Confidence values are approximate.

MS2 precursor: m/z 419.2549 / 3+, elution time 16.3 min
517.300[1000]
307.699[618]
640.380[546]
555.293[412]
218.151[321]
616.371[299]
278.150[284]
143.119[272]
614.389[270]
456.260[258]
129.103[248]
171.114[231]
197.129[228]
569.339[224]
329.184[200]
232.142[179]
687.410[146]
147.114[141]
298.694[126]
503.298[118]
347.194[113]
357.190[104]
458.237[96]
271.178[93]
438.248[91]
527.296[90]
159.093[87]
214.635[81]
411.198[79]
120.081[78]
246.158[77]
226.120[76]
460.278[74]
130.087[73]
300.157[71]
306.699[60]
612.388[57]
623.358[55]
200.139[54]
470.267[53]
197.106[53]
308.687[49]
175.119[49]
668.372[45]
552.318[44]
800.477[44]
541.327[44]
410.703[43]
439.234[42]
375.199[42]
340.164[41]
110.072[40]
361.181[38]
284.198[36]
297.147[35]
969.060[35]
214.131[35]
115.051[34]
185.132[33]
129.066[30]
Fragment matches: {"y1": 147.114, "y2": 218.151, "y3": 347.194, "y4": 460.278, "y5": 517.300, "y6": 616.371, "y6++": 308.687, "y7": 687.410, "b2": 115.051, "b4": 357.190, "b5": 456.260, "b6": 569.339, "b7": 640.380, "y1-H2O": 129.103, "y1-NH3": 130.087, "y2-H2O": 200.139, "y3-H2O": 329.184, "b4-NH3": 340.164, "b5-H2O": 438.248, "b5-NH3": 439.234, "b6-NH3": 552.318, "b7-NH3": 623.358, "a7": 612.388, "int AV-CO": 143.119, "int AV": 171.114, "int VLA": 284.198, "int GLE": 300.157}
Call: GGNKVLAVGLEAK
Est. probability: 99%
Modifications: none
Error: +10.6 ppm
Explained intensity: 57%
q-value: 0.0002
Protein match: Cell shape-determining protein MreB (mreB, A0A4P6HS81)
Order taken from the database: N3-K4

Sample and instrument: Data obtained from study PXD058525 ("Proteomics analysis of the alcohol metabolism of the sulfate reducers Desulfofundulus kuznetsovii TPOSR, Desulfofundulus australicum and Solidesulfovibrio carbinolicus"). The sample was digested using trypsin. Acquisition: HCD on Orbitrap Exploris 480.